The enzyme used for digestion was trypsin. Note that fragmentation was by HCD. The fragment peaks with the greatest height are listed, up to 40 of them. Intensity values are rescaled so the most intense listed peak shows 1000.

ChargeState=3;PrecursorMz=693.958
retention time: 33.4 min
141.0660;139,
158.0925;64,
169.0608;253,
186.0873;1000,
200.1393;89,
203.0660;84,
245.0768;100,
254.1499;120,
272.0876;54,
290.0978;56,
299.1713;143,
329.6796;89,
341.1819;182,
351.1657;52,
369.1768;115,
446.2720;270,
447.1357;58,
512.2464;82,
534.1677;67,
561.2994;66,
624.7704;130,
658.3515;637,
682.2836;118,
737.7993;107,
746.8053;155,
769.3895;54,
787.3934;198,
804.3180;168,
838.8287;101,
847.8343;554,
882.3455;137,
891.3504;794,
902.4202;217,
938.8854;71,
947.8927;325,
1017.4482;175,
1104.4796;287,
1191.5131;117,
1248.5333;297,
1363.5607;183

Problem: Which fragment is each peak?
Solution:
y5 446.2720
y6 561.2994
y7 658.3515
y7^2 329.6796
y8 787.3934
y9 902.4202
y10 1017.4482
y11 1104.4796
y12 1191.5131
y13 1248.5333
y13^2 624.7704
y14 1363.5607
y14^2 682.2836
y15^2 746.8053
y16^2 804.3180
y17^2 847.8343
y18^2 891.3504
y19^2 947.8927
b2 186.0873
b3 299.1713
y8-18 769.3895
y15-18^2 737.7993
y17-18^2 838.8287
y18-18^2 882.3455
y19-18^2 938.8854
b2-17 169.0608
b4-17 369.1768
a2 158.0925
internal-SD 203.0660
internal-DE 245.0768
internal-SSD-18 272.0876
internal-SSD 290.0978
internal-SDED 447.1357
internal-PDGGGK 512.2464

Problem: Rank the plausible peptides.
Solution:
1) ANLSSDEDGSSDDEPDGGGKK - firm

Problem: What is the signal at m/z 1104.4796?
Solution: Peak at m/z 1104.4796, assigned y11: the last 11 residues (SDDEPDGGGKK), charge 1+.

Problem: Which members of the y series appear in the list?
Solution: y5, y6, y7, y8, y9, y10, y11, y12, y13, y14, y15, y16, y17, y18 and y19.